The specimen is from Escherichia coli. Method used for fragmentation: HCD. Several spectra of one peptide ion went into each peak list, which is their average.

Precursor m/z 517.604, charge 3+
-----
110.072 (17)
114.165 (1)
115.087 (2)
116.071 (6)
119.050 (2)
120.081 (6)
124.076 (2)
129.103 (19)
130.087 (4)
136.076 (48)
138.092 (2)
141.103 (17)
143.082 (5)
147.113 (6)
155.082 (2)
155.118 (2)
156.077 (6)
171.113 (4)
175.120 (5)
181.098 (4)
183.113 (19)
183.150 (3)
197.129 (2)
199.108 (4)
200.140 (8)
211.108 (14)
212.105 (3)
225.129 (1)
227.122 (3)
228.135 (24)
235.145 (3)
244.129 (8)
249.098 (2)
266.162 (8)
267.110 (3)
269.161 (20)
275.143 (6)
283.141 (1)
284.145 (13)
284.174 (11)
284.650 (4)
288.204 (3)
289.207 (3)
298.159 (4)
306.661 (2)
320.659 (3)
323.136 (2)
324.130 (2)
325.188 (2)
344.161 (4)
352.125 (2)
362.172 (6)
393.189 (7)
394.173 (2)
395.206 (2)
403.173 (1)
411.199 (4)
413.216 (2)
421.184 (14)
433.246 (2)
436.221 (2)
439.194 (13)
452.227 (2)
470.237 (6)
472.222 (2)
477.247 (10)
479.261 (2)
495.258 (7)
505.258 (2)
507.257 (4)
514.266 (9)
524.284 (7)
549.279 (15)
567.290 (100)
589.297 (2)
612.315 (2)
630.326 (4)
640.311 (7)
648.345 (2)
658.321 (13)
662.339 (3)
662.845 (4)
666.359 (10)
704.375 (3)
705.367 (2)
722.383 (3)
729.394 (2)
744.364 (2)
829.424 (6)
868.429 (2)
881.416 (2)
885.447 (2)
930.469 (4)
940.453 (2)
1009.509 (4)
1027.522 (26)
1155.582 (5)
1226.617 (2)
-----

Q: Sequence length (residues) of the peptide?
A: Residues: 15.

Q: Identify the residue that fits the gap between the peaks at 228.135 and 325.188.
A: Difference 97.053, in line with proline (P) (residue mass 97.053).

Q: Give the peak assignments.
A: 147.11: y1 +K; 284.17: y2 +H; 413.22: y3 +E; 470.24: y4 +G; 567.29: y5 +P; 666.36: y6 +V; 829.42: y7 +Y; 930.47: y8 +T; 1027.52: y9 +P; 514.27: y9²⁺; 1155.58: y11 +GA; 1226.62: y12 +A; 662.34: y13²⁺ +P; 228.14: b2 +IN; 325.19: b3 +P; 524.28: b6 +AGA; 722.38: b8 +PT; 885.45: b9 +Y; 129.10: y1-H2O; 130.09: y1-NH3; 266.16: y2-H2O; 395.21: y3-H2O; 452.23: y4-H2O; 549.28: y5-H2O; 275.14: y5-H2O²⁺; 648.35: y6-H2O; 1009.51: y9-H2O; 505.26: y9-H2O²⁺; 211.11: b2-NH3; 436.22: b5-NH3; 507.26: b6-NH3; 704.38: b8-H2O; 868.43: b9-NH3; 200.14: a2; 155.08: PG internal; 171.11: PT-CO internal; 181.10: PT-H2O internal; 197.13: VP internal; 199.11: PT internal; 212.11: NP internal; 249.10: EH-H2O internal; 267.11: EH internal; 283.14: NPA internal; 324.13: GEH internal; 344.16: PTY-H2O internal; 362.17: PTY internal; 421.18: PGEH internal; 495.26: PAGAPT internal; 110.07: immonium H; 136.08: immonium Y; 662.85: y13²⁺ M+1; 705.37: b8-H2O M+1

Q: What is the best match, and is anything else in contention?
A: INPAGAPTYVPGEHK
Conf.: 0.99
Not ruled out: n/a

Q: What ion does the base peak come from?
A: m/z: 567.290 | Ion: y5 | Description: the last 5 residues (PGEHK), charge 1+

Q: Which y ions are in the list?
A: y1, y2, y3, y4, y5, y6, y7, y8, y9, y11, y12 and y13.